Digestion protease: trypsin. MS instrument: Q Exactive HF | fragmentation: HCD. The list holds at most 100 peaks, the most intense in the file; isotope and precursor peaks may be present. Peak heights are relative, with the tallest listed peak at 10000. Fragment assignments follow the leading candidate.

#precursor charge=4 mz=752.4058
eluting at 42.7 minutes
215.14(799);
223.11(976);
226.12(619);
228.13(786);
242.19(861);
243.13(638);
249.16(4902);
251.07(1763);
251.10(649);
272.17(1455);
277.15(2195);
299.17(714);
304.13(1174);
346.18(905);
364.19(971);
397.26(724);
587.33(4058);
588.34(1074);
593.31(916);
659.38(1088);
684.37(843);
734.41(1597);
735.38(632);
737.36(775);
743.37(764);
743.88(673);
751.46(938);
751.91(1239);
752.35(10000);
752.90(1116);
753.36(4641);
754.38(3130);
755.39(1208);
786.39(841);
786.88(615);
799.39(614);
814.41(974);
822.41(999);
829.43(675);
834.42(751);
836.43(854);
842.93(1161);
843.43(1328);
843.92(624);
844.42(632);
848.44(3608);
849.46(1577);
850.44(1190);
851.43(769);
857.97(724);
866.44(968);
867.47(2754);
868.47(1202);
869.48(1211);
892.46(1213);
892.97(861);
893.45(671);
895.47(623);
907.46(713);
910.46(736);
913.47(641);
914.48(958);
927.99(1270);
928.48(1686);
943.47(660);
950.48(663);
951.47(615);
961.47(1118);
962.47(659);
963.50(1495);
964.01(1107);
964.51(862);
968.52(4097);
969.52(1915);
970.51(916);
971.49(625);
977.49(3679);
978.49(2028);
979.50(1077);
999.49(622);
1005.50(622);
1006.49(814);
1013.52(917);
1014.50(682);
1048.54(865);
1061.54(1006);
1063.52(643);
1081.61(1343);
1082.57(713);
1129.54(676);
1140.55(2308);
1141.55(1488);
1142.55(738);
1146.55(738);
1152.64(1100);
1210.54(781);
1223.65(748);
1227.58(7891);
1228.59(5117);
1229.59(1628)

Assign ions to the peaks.
242.19 b2 | 397.26 y3 | 737.36 y6-17 | 754.38 y6 | 755.39 y6 iso1 | 786.39 b14(2+) | 786.88 b14(2+) iso1 | 834.42 b15-17(2+) | 842.93 b15(2+) | 843.43 b15(2+) iso1 | 848.44 b8-18 | 849.46 b8-18 iso1 | 850.44 y7-17 | 866.44 b8 | 867.47 y7 | 868.47 y7 iso1 | 892.46 b16(2+) | 892.97 b16(2+) iso1 | 927.99 b17(2+) | 951.47 y8-17 | 963.50 b18(2+) | 964.01 b18(2+) iso1 | 964.51 b18(2+) iso2 | 968.52 y8 | 969.52 y8 iso1 | 1013.52 b9 | 1061.54 b20-18(2+) | 1081.61 y9 | 1152.64 y10 | 1227.58 b11 | 1228.59 b11 iso1 | 1229.59 b11 iso2

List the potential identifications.
LKGFGYAEFVDKESLVAALTLNNEHLK (secure)